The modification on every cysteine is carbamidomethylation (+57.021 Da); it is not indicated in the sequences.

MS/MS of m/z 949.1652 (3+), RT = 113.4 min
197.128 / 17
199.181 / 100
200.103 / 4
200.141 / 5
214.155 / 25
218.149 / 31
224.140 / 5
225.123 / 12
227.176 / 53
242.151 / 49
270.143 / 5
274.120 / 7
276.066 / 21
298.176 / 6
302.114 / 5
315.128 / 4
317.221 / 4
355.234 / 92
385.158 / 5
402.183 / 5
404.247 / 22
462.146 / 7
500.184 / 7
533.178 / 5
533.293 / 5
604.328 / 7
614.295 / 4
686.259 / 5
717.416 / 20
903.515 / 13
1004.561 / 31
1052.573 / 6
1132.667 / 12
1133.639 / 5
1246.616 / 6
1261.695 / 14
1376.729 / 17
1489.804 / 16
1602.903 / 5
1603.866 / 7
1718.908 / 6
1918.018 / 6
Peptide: ILQLCDWAQDLLDEKTSVLAESVAK
Probability: 99%
PTMs: only the fixed ones | Theoretical neutral mass: 2844.4579 Da | Precursor error: +5.6 ppm | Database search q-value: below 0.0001 | Measured neutral mass: 2844.474 Da | Order not fixed by the main ion series: L4-D10, S17-V18, A24-K25
Assigned peaks:
| m/z | ion |
|---|---|
| 199.181 | a2 |
| 355.234 | b3 |
| 227.176 | b2 |
| 242.151 | int. LQ |
| 218.149 | y2 |
| 1004.561 | y10 |
| 214.155 | int. LQ-CO |
| 404.247 | y4 |
| 276.066 | int. CD |
| 717.416 | y7 |
| 1376.729 | y13 |
| 1489.804 | y14 |
| 1261.695 | y12 |
| 903.515 | y9 |
| 1132.667 | y11 |
| 462.146 | int. CDW |
| 604.328 | y6 |
| 274.120 | int. LC |
| 302.114 | int. DW |
| 533.293 | y5 |
| 1602.903 | y15 |
| 402.183 | int. QLC |
| 200.141 | y2-H2O |
| 533.178 | int. CDWA |
| 315.128 | int. AQD |
| 200.103 | int. AQ |
| 317.221 | y3 |

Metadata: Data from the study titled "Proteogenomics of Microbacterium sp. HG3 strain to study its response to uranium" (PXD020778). The sample was taken from Microbacterium sp. The sample: strain: HG3. enzyme=trypsin. The instrument used was Q Exactive HF.